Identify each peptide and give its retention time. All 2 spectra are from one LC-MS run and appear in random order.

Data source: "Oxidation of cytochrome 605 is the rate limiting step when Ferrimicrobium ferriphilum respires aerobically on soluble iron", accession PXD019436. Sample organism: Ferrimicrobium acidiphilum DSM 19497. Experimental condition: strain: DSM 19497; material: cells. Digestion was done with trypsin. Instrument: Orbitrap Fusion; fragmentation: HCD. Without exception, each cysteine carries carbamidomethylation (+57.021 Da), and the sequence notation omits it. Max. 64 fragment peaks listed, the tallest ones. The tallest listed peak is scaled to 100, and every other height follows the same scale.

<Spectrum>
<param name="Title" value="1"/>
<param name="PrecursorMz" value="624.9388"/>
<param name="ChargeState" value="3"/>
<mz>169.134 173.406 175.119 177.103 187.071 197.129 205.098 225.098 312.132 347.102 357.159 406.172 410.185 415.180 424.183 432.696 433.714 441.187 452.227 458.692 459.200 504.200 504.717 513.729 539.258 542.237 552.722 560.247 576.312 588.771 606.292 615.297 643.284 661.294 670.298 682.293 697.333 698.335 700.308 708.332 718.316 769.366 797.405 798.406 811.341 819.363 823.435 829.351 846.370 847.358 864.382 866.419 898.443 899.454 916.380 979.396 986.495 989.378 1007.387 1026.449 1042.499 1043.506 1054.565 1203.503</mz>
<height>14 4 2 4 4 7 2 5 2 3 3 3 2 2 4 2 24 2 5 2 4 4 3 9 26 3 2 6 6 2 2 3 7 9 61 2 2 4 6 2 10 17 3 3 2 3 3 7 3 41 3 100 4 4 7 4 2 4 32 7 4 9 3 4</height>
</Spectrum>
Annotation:
y1 +R 175.119
y3 +YN 452.227
y4 +S 539.258
y5 +M 670.298
y6 +V 769.366
y7 +P 866.419
y7 2+ 433.714
y8 +C 1026.449
y8 2+ 513.729
b2 +SH 225.098
b3 +S 312.132
b4 +F 459.200
b5 +T 560.247
b6 +T 661.294
b7 +G 718.316
b8 +Q[Deamidated] 847.358
b8 2+ 424.183
b9 +C 1007.387
b9 2+ 504.200
b10 2+ +P 552.722
b11 +V 1203.503
b4-H2O 441.187
b5-H2O 542.237
b6-H2O 643.284
b7-H2O 700.308
b8-H2O 829.351
b8-H2O 2+ 415.180
b9-H2O 989.378
a8 819.363
a9 979.396
int PV-CO 169.134
int GQ[Deamidated] 187.071
int PV 197.129
int GQ[Deamidated]C 347.102
int CPV 357.159
Proposed peptide: SHSFTTGQ[Deamidated]CPVMSYNR
Chance of being right: 0.99
Next best: -
tR = 25.1 min

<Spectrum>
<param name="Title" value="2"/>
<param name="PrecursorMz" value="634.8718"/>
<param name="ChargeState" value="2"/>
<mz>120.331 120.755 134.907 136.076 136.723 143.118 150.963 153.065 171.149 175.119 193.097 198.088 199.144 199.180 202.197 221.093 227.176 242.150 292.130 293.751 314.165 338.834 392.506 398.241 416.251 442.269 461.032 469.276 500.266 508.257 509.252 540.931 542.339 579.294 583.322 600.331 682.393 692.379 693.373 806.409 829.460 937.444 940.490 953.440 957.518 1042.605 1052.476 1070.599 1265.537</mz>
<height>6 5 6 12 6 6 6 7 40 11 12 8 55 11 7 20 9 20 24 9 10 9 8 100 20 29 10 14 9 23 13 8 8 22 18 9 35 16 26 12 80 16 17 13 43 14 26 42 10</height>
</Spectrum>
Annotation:
y4 398.241
y5 +A 469.276
y6 +N 583.322
y7 +V 682.393
y8 +F 829.460
y9 +Q 957.518
y10 +I 1070.599
b2 +VV 199.144
y9-NH3 940.490
a2 171.149
int IQ 242.150
Proposed peptide: VVIQFVNAPPGK
Chance of being right: 0.99
Next best: -
tR = 53.6 min